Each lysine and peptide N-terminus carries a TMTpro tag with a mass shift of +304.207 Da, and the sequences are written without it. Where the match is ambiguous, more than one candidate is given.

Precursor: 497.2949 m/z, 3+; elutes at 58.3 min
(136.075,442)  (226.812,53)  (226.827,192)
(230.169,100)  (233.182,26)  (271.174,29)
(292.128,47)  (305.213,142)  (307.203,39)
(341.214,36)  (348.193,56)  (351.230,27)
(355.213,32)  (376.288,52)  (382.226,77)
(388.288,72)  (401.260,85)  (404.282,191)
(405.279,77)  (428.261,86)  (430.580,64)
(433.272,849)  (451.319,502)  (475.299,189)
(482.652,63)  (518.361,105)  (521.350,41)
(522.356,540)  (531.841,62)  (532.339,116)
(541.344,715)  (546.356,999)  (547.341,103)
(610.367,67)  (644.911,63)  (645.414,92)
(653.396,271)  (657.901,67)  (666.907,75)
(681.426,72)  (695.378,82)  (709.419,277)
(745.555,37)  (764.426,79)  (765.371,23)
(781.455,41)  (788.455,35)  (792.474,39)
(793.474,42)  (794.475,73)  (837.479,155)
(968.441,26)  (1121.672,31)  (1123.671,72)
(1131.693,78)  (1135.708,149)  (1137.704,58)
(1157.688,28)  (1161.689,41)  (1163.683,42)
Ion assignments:
y1 +K: 451.319
y2 +A: 522.356
y3 +M: 653.396
y4 +Q: 781.455
b1 +Q: 433.272
b2 +I: 546.356
b3 +Y: 709.419
b4 +Q: 837.479
y4-NH3: 764.426
a1: 405.279
a2: 518.361
a3: 681.426
YQ internal: 292.128
imm(Y): 136.075
tag ion: 305.213
Proposed peptide: QIYQMAK (confident)
Mods: only the fixed ones
Precursor mass error: +0.6 ppm
Intensity explained: 55%
Backbone bonds with an ion: 6 of 6
Species: Bdellovibrio bacteriovorus
Precursor neutral mass: 1488.863 Da
Order not shown by the fragments: none

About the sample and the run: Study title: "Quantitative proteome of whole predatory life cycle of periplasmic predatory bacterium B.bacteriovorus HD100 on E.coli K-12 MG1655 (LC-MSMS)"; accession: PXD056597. Species of origin: Bdellovibrio bacteriovorus HD100. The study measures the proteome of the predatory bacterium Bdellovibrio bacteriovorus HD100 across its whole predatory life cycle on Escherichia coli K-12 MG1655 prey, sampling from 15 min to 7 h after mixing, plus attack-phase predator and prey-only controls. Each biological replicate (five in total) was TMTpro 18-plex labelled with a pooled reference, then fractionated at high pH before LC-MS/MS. Cleaved with trypsin. Instrument of acquisition: Orbitrap Fusion Lumos.